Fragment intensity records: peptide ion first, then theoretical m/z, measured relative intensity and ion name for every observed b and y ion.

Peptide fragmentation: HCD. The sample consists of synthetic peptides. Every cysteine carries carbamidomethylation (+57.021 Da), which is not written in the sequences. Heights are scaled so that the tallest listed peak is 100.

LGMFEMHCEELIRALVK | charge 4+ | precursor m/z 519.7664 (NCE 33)
147.1128 = 55 (y(1))
171.1128 = 31 (b(2))
246.1812 = 17 (y(2))
302.1533 = 5 (b(3))
359.2653 = 2 (y(3))
406.7895 = 7 (y(7)(2+))
430.3024 = 7 (y(4))
456.5870 = 14 (y(11)(3+))
471.3108 = 8 (y(8)(2+))
500.2672 = 12 (y(12)(3+))
535.8320 = 3 (y(9)(2+))
543.2813 = 9 (y(13)(3+))
586.4035 = 11 (y(5))
592.3041 = 94 (y(14)(3+))
615.8474 = 37 (y(10)(2+))
635.9843 = 30 (y(15)(3+))
654.9915 = 76 (y(16)(3+))
684.3768 = 98 (y(11)(2+))
699.4875 = 13 (y(6))
749.8971 = 68 (y(12)(2+))
812.5717 = 10 (y(7))
814.4184 = 62 (y(13)(2+))
859.3966 = 27 (b(14)(2+))
887.9526 = 100 (y(14)(2+))
941.6143 = 8 (y(8))
1070.6569 = 12 (y(9))
1230.6875 = 18 (y(10))

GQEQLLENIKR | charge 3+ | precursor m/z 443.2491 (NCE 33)
175.1190 = 37 (y(1))
186.0873 = 59 (b(2))
208.6526 = 2 (y(3)(2+))
265.6741 = 10 (y(4)(2+))
303.2139 = 25 (y(2))
315.1299 = 8 (b(3))
330.1954 = 22 (y(5)(2+))
386.7374 = 56 (y(6)(2+))
416.2980 = 16 (y(3))
443.2794 = 32 (y(7)(2+))
507.3087 = 3 (y(8)(2+))
530.3409 = 64 (y(4))
571.8300 = 9 (y(9)(2+))
659.3835 = 100 (y(5))
669.3566 = 2 (b(6))
772.4676 = 78 (y(6))
885.5516 = 45 (y(7))

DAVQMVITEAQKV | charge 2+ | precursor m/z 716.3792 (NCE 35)
118.0863 = 4 (y(1))
187.0713 = 100 (b(2))
246.1812 = 57 (y(2))
286.1397 = 75 (b(3))
374.2398 = 20 (y(3))
414.1983 = 41 (b(4))
445.2769 = 41 (y(4))
545.2388 = 41 (b(5))
574.3195 = 26 (y(5))
644.3073 = 16 (b(6))
675.3672 = 62 (y(6))
788.4512 = 59 (y(7))
887.5197 = 49 (y(8))
1018.5601 = 52 (y(9))
1146.6188 = 22 (y(10))

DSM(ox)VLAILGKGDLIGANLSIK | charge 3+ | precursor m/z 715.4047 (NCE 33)
147.1128 = 20 (y(1))
203.0663 = 6 (b(2))
260.1969 = 13 (y(2))
347.2289 = 16 (y(3))
350.1017 = 85 (b(3))
449.1701 = 31 (b(4))
460.3130 = 8 (y(4))
562.2542 = 14 (b(5))
574.3559 = 10 (y(5))
614.8666 = 17 (y(12)(2+))
633.2913 = 15 (b(6))
643.3774 = 31 (y(13)(2+))
645.3930 = 11 (y(6))
699.9194 = 40 (y(14)(2+))
702.4145 = 100 (y(7))
746.3753 = 9 (b(7))
756.4614 = 24 (y(15)(2+))
791.9800 = 51 (y(16)(2+))
815.4985 = 35 (y(8))
848.5220 = 45 (y(17)(2+))
859.4594 = 6 (b(8))
898.0562 = 27 (y(18)(2+))
928.5826 = 15 (y(9))
1043.6095 = 8 (y(10))
1100.6310 = 55 (y(11))
1216.6241 = 14 (b(12))
1228.7260 = 7 (y(12))
1285.7474 = 28 (y(13))
1329.7083 = 7 (b(13))
1398.8315 = 8 (y(14))

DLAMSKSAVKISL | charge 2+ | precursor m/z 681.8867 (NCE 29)
132.1019 = 33 (y(1))
219.1339 = 43 (y(2))
229.1183 = 78 (b(2))
300.1554 = 100 (b(3))
332.2180 = 14 (y(3))
431.1959 = 19 (b(4))
460.3130 = 26 (y(4))
518.2279 = 11 (b(5))
532.3126 = 12 (y(10)(2+))
567.8312 = 39 (y(11)(2+))
572.8234 = 74 (b(11)(2+))
616.3394 = 53 (b(12)(2+))
624.3732 = 24 (y(12)(2+))
717.4505 = 22 (y(7))
804.3920 = 10 (b(8))
845.5455 = 18 (y(8))
903.4604 = 39 (b(9))
932.5775 = 26 (y(9))
1031.5554 = 22 (b(10))
1063.6180 = 8 (y(10))
1144.6394 = 10 (b(11))

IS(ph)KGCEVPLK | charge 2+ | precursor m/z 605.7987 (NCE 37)
147.1128 = 45 (y(1))
260.1969 = 16 (y(2))
357.2496 = 100 (y(3))
456.3181 = 16 (y(4))
465.7575 = 3 (y(8)(2+))
585.3607 = 7 (y(5))
745.3913 = 13 (y(6))
802.4128 = 62 (y(7))
930.5077 = 3 (y(8))

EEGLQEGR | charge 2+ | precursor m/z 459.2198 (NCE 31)
175.1190 = 8 (y(1))
232.1404 = 42 (y(2))
245.1244 = 6 (y(4)(2+))
259.0925 = 9 (b(2))
301.6665 = 3 (y(5)(2+))
316.1139 = 5 (b(3))
330.1772 = 1 (y(6)(2+))
361.1830 = 60 (y(3))
489.2416 = 100 (y(4))
602.3256 = 10 (y(5))
659.3471 = 77 (y(6))
788.3897 = 5 (y(7))

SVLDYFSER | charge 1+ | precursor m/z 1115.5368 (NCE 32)
175.1190 = 28 (y(1))
187.1077 = 10 (b(2))
300.1918 = 4 (b(3))
304.1616 = 3 (y(2))
391.1936 = 5 (y(3))
415.2187 = 16 (b(4))
538.2620 = 5 (y(4))
578.2820 = 5 (b(5))
701.3253 = 100 (y(5))
725.3505 = 2 (b(6))
812.3825 = 1 (b(7))
816.3522 = 4 (y(6))

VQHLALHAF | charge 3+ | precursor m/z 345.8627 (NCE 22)
166.0863 = 64 (y(1))
183.1002 = 4 (b(3)(2+))
228.1343 = 11 (b(2))
237.1234 = 39 (y(2))
336.1974 = 11 (y(6)(2+))
365.1932 = 46 (b(3))
374.1823 = 25 (y(3))
400.2323 = 61 (b(7)(2+))
404.7269 = 43 (y(7)(2+))
435.7509 = 18 (b(8)(2+))
468.7561 = 100 (y(8)(2+))
478.2773 = 4 (b(4))
487.2664 = 32 (y(4))
549.3143 = 11 (b(5))
558.3035 = 61 (y(5))
662.3984 = 21 (b(6))
671.3875 = 50 (y(6))